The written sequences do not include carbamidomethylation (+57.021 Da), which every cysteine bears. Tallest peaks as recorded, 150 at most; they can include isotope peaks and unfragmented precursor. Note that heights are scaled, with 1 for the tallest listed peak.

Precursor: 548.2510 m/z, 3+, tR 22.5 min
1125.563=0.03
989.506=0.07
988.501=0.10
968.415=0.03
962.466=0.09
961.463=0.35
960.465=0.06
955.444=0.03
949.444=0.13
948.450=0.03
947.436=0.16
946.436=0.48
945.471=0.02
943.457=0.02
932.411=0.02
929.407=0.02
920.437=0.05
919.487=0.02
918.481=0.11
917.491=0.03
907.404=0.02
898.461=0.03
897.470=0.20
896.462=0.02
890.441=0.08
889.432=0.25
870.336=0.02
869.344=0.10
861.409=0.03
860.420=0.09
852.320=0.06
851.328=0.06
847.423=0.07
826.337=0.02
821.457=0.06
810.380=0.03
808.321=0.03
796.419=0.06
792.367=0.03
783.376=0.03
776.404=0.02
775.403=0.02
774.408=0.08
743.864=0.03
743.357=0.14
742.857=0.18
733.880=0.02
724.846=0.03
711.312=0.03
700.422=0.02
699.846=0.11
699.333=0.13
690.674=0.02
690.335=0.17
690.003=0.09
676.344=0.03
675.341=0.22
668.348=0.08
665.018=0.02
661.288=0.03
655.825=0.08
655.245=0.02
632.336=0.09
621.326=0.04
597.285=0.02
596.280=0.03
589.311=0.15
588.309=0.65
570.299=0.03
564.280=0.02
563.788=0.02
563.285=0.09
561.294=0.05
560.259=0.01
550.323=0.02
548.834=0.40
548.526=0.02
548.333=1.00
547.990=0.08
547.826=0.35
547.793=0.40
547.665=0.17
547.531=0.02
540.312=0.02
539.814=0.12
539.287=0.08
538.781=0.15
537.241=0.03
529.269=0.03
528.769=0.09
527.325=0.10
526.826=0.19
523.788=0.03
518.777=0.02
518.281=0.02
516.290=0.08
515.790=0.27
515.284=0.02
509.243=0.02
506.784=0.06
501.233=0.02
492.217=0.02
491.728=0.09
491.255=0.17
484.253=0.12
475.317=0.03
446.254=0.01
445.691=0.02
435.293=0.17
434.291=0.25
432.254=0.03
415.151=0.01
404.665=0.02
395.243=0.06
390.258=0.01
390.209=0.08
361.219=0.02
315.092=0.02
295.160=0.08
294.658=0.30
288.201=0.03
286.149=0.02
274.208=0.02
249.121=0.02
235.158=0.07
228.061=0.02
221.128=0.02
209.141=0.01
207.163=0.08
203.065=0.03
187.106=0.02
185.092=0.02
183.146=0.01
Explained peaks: 390.209 (y(3)+ +SQR) | 491.255 (y(4)+ +T) | 588.309 (y(5)+ +P) | 294.658 (y(5)++) | 675.341 (y(6)+ +S) | 774.408 (y(7)+ +V) | 889.432 (y(8)+ +D) | 988.501 (y(9)+ +V) | 1125.563 (y(10)+ +H) | 563.285 (y(10)++) | 655.825 (y(12)++ +GQ) | 699.333 (y(13)++ +S) | 742.857 (y(14)++ +S) | 655.245 (b(6)+) | 869.344 (b(8)+ +VD) | 968.415 (b(9)+ +V) | 286.149 (y(2)-NH3+) | 570.299 (y(5)-H2O+) | 690.335 (y(13)-H2O++) | 228.061 (b(2)-H2O+) | 315.092 (b(3)-H2O+) | 851.328 (b(8)-H2O+) | 852.320 (b(8)-NH3+) | 295.160 (y(5)++ iso1) | 563.788 (y(10)++ iso1) | 589.311 (y(5)+ iso1) | 676.344 (y(6)+ iso1) | 743.357 (y(14)++ iso1) | 743.864 (y(14)++ iso2) | 890.441 (y(8)+ iso1) | 989.506 (y(9)+ iso1)
Best match: [+43.0058]-DSSGQHVDVSPTSQR (prob. 0.99)
Mass error: -1.9 ppm; Intensity explained: 30%; Protein match: Aconitate hydratase, mitochondrial (ACO2, Q99798); Organism: Homo sapiens; Order taken from the database: G4-Q5, S13-R15

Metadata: The sample under study is from Homo sapiens. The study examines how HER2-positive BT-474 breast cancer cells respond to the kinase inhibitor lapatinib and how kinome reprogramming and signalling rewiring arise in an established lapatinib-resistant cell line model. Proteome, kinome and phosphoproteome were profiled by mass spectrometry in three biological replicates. Sample details: strain: BT-474; material: cultured breast cancer cells; extract: full proteome, hydrophilic strong anion exchange fractionation; fraction: 7. The proteins had been digested by trypsin. Peptides were fragmented with HCD.